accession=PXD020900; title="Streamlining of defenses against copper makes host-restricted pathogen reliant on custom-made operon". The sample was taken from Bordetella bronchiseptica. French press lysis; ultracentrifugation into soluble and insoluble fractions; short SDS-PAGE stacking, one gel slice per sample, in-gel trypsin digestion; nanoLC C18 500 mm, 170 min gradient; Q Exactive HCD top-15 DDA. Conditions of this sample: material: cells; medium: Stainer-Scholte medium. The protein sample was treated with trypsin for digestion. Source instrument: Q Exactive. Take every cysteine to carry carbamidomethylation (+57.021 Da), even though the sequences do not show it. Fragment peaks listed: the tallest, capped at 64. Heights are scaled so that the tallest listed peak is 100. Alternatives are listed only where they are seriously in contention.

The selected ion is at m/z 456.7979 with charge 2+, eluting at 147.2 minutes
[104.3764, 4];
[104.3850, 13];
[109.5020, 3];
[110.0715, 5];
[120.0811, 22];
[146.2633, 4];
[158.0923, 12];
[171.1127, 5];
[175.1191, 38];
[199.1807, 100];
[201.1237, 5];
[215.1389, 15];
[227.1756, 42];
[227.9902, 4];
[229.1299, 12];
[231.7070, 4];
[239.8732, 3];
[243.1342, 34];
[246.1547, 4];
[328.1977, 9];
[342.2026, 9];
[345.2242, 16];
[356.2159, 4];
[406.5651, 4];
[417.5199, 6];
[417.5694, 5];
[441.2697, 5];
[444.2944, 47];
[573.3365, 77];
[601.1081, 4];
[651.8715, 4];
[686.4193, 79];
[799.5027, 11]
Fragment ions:
- 175.1191: y(1) +R
- 246.1547: y(2) +A
- 345.2242: y(3) +V
- 444.2944: y(4) +V
- 573.3365: y(5) +E
- 686.4193: y(6) +I
- 799.5027: y(7) +L
- 227.1756: b(2) +LL
- 158.0923: y(1)-NH3
- 229.1299: y(2)-NH3
- 328.1977: y(3)-NH3
- 199.1807: a(2)
- 171.1127: int(VA)
- 215.1389: int(IE-CO)
- 243.1342: int(IE)
- 342.2026: int(IEV)
- 356.2159: int(LIE)
- 441.2697: int(IEVV)
Best hit: LLIEVVAR, 99%
Modifications: none; Calculated monoisotopic mass: 911.5804 Da; Share of listed intensity explained: 85%; Backbone bonds with an ion: 7 of 7; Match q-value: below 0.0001; Species: Bordetella bronchiseptica; Order not shown by the fragments: none